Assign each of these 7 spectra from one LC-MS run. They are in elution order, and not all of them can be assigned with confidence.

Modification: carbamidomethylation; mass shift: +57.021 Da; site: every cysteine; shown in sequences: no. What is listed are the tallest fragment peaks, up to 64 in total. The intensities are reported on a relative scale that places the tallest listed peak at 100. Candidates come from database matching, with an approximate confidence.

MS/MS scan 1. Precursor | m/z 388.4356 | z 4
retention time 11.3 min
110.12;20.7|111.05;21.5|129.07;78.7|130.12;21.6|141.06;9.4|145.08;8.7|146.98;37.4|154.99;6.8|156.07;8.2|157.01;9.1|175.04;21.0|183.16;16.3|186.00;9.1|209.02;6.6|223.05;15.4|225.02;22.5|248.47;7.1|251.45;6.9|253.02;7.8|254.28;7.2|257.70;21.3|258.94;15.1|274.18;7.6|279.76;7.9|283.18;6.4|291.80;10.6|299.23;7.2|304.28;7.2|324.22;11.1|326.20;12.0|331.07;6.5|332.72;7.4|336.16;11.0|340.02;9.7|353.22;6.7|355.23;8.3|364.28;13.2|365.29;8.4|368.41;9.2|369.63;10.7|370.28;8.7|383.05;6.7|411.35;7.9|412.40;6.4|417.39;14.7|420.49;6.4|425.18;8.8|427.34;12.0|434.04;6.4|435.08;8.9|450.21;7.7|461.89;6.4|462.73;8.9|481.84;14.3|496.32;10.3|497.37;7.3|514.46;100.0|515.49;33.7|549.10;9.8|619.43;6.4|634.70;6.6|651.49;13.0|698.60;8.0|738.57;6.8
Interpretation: TTDHATAN[+0.9840]SHPLER
Conf.: very likely
Formula: C63H99N21O25
Protein's organism: Methylorubrum extorquens
Ion assignments: {"110.12": "Imm-H", "175.04": "y1 or a2", "304.28": "y2", "417.39": "y3", "427.34": "y7++ or a4", "462.73": "y8++", "496.32": "y4-H2O", "514.46": "y4", "515.49": "y4 13C", "549.10": "y10++", "651.49": "y5", "698.60": "b7", "738.57": "y6"}

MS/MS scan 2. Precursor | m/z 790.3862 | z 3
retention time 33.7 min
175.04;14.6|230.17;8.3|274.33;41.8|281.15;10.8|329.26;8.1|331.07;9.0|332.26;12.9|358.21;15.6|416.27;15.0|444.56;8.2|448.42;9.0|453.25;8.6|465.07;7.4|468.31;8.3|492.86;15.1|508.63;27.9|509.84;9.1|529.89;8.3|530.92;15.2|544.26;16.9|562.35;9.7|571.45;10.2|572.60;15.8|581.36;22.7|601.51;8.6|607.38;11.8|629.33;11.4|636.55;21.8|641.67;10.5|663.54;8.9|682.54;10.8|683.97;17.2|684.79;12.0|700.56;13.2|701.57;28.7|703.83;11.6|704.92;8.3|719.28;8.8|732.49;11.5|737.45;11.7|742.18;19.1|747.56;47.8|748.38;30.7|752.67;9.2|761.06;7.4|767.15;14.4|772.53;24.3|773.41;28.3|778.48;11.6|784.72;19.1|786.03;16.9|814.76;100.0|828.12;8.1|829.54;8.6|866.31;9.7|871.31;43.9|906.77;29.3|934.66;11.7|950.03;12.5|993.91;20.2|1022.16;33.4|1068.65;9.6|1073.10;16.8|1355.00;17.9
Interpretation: AGPTGSSALPGSNAQGSSARPQ[+0.9840]DVR
Conf.: toss-up
Close rivals: AGPTGSSALPGSN[+0.9840]AQGSSARPQDVR, long shot; AGPTGSSALPGSNAQ[+0.9840]GSSARPQDVR, long shot
The site of the modification is ambiguous.
Protein's organism: Methylorubrum extorquens
Ion assignments under the best match: {"175.04": "y1", "274.33": "y2", "465.07": "y8++", "508.63": "y9++", "629.33": "b8", "636.55": "y12++", "737.45": "y14++", "742.18": "b9", "747.56": "y23+++", "814.76": "y16++", "871.31": "y17++", "906.77": "y18++", "950.03": "y19++", "1022.16": "y21++"}

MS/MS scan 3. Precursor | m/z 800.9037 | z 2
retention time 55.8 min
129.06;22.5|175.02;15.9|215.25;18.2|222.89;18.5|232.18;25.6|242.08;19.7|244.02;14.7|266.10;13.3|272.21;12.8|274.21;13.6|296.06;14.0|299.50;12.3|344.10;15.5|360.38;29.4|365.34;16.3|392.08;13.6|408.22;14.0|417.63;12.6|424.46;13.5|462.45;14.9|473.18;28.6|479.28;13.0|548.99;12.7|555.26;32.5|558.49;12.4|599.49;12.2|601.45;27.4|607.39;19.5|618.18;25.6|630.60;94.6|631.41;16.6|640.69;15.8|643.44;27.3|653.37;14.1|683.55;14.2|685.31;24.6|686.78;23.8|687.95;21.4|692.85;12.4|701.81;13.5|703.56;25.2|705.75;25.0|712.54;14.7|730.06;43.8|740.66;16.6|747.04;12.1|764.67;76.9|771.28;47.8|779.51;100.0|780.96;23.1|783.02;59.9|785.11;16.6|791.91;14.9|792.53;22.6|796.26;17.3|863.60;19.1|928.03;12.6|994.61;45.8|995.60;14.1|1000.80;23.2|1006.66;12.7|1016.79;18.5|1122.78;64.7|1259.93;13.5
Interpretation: [+43.0058]-VAQHQMVYGALQGR
Conf.: likely
Ion assignments: {"175.02": "y1", "215.25": "y2-NH3", "232.18": "y2", "360.38": "y3", "462.45": "b4-NH3", "473.18": "y4", "479.28": "b4", "601.45": "y6", "607.39": "b5", "630.60": "y11++", "730.06": "y13++", "764.67": "y7", "791.91": "prec-H2O++", "863.60": "y8", "994.61": "y9", "995.60": "y9 13C", "1122.78": "y10", "1259.93": "y11"}

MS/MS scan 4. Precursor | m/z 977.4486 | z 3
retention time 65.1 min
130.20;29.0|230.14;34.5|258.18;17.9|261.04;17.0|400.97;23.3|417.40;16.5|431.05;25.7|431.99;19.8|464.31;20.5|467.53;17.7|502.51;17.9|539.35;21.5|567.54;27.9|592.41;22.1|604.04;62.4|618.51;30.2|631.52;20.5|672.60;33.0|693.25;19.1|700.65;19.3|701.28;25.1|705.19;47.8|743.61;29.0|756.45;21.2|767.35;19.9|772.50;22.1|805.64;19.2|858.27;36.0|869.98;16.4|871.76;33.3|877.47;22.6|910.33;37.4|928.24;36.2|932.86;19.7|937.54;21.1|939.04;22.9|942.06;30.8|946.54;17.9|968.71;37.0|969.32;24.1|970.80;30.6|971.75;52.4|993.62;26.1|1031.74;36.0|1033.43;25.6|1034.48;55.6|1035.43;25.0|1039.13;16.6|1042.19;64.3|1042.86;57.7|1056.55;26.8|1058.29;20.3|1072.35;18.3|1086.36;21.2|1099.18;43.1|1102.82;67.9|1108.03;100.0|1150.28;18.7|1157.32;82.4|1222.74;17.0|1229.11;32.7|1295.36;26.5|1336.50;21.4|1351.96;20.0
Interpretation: SDDNWVMPGKNYDSN[+0.9840]NFSDLKQINK
Conf.: long shot
Close rivals: SDDNWVMPGKNYDSNN[+0.9840]FSDLKQINK, long shot; SDDNWVMPGKNYDSNNFSDLKQ[+0.9840]INK, long shot; SDDNWVMPGKN[+0.9840]YDSNNFSDLKQINK, long shot
The site of the modification is ambiguous.
Ion assignments under the best match: {"130.20": "y1-NH3", "261.04": "y2", "502.51": "y4", "604.04": "y10++", "618.51": "b5", "705.19": "y12++", "743.61": "y6", "805.64": "b14++", "910.33": "y23+++", "971.75": "prec-H2O+++", "993.62": "b17++ or y17++", "1042.19": "y18++", "1157.32": "y20++"}

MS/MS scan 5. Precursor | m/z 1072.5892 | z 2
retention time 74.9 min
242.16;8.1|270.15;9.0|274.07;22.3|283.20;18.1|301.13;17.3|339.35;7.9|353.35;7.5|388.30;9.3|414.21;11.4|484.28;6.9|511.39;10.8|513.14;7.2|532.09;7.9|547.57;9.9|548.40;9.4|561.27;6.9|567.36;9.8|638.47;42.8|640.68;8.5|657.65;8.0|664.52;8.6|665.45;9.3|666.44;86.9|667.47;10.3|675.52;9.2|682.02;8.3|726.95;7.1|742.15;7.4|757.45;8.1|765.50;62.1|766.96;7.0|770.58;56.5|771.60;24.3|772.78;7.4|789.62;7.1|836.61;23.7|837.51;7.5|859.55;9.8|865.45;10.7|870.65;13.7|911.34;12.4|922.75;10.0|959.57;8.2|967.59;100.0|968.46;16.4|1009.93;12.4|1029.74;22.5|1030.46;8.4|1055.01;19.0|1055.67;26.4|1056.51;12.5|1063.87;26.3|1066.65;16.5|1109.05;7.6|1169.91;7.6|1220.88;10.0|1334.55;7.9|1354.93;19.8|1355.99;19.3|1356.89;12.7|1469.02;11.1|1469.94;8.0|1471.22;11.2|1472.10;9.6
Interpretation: ATQINFNPTWTVPASIVRK picked at isotope +1
Conf.: likely
Ion assignments: {"283.20": "b3-H2O", "301.13": "b3", "414.21": "b4", "511.39": "b5-NH3", "657.65": "b6-H2O", "675.52": "b6", "770.58": "y7", "789.62": "b7", "959.57": "a9", "1354.93": "y12", "1355.99": "y12 13C", "1469.02": "y13", "1469.94": "y13 13C"}

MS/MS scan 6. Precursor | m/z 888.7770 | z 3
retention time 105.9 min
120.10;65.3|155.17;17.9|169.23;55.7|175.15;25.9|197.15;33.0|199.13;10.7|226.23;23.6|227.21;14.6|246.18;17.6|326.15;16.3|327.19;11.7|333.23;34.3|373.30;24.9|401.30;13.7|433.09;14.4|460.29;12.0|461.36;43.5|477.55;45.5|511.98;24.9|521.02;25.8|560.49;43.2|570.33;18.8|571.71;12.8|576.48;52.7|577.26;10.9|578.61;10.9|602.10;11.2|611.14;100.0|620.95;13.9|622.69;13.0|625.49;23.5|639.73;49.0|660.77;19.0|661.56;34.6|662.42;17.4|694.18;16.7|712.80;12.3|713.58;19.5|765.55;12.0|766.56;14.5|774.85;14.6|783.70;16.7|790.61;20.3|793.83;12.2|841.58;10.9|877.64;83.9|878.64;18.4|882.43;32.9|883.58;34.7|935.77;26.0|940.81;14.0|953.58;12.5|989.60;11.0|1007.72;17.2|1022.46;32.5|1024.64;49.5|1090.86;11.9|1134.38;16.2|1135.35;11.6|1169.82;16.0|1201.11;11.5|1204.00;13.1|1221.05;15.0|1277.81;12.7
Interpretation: APLDEVGTVASQ[+0.9840]AFGPVFSETVQSAR
Conf.: very likely
Formula: C117H182N30O41
Ion assignments: {"120.10": "Imm-F", "169.23": "b2", "175.15": "y1", "246.18": "y2", "333.23": "y3", "461.36": "y4", "477.55": "b10++", "560.49": "y5", "611.14": "y11++", "620.95": "b13++", "625.49": "b6", "639.73": "y12++", "661.56": "y6", "662.42": "y6 13C", "765.55": "b8-H2O", "783.70": "b8", "790.61": "y7", "877.64": "y8", "878.64": "y8 13C", "882.43": "b9", "953.58": "b10", "1024.64": "y9", "1169.82": "b12", "1277.81": "y12"}

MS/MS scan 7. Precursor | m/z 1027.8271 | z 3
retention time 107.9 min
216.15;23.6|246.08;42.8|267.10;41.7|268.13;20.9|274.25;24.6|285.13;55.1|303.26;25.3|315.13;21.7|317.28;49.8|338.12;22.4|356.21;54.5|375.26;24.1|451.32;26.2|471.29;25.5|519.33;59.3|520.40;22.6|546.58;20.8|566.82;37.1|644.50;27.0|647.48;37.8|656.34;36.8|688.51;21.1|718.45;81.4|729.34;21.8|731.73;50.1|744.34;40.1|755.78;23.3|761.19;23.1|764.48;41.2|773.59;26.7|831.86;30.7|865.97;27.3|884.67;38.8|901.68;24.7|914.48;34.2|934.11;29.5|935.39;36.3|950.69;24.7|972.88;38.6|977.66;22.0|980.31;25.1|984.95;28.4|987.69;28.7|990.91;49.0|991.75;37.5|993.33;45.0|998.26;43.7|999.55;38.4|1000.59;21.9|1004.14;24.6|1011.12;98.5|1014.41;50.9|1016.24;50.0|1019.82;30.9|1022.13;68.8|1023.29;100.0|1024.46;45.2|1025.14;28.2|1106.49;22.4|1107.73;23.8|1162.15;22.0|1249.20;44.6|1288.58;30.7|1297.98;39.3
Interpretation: [+43.0058]-ATSADPSGNLSFEKEALTLDCLAQAMAAR
Conf.: long shot
Ion assignments: {"216.15": "b2", "246.08": "y2", "303.26": "b3", "317.28": "y3", "356.21": "b4-H2O", "471.29": "b5-H2O", "519.33": "y5", "520.40": "y5 13C", "647.48": "y6", "718.45": "y7", "1019.82": "y18++", "1022.13": "prec-H2O+++", "1106.49": "y10"}

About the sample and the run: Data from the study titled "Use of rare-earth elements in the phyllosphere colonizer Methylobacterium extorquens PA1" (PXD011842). Organism: Methylorubrum extorquens PA1. Digestion of the proteins employed trypsin. Instrument: Orbitrap Fusion; fragmentation: HCD. The fragment scans are low resolution (about ±0.5 m/z).